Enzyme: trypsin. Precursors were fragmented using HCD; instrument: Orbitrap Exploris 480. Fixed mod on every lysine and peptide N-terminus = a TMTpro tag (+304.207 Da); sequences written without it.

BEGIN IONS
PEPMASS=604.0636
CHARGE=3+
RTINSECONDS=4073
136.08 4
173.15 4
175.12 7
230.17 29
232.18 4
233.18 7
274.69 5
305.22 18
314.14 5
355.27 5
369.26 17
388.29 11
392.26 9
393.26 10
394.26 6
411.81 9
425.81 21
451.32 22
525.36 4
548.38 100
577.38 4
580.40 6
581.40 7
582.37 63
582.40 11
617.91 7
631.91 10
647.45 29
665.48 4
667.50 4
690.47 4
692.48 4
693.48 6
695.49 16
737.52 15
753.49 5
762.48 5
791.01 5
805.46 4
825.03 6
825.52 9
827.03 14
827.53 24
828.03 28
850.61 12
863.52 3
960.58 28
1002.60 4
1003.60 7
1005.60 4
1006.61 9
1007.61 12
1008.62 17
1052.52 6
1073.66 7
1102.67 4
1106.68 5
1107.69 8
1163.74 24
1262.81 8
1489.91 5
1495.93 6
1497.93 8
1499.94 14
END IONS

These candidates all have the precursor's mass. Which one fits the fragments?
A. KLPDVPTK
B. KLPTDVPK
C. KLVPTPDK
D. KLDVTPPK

B, sequence KLPTDVPK.

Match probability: 0.99
Fragment assignments: 451.32: y1; 548.38: y2; 274.69: y2++; 647.45: y3; 762.48: y4; 863.52: y5; 960.58: y6; 1073.66: y7; 737.52: b1; 369.26: b1++; 850.61: b2; 425.81: b2++; 1163.74: b5; 582.37: b5++; 1262.81: b6; 631.91: b6++; 314.14: int(PTD); 305.22: whole tag